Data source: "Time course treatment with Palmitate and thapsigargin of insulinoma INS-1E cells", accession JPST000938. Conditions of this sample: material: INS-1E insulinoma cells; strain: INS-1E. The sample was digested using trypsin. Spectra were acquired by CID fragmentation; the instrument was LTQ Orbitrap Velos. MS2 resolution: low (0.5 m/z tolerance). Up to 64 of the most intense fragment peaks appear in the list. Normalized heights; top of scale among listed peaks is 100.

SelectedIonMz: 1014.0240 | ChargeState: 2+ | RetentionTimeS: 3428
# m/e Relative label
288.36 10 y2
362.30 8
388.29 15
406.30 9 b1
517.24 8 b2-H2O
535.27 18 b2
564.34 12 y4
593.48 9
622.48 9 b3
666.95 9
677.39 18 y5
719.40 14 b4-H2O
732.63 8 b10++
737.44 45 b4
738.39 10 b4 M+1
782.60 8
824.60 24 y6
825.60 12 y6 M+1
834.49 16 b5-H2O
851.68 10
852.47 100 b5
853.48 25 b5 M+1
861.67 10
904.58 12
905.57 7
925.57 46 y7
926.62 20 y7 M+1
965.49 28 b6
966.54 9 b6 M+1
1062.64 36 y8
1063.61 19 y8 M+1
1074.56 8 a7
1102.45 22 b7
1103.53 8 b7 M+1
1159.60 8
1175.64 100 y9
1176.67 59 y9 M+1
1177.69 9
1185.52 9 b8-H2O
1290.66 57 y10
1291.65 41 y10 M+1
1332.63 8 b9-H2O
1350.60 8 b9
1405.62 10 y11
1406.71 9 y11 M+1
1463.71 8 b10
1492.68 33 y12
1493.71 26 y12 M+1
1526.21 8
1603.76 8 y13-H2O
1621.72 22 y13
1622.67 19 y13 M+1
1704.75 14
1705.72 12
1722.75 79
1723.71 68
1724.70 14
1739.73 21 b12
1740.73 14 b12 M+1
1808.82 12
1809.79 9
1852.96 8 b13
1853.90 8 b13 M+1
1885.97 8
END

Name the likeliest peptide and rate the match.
{"[iTRAQ8plex]-TESDDLHTFLFEIR": 0.99}

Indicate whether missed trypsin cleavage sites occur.
No missed sites.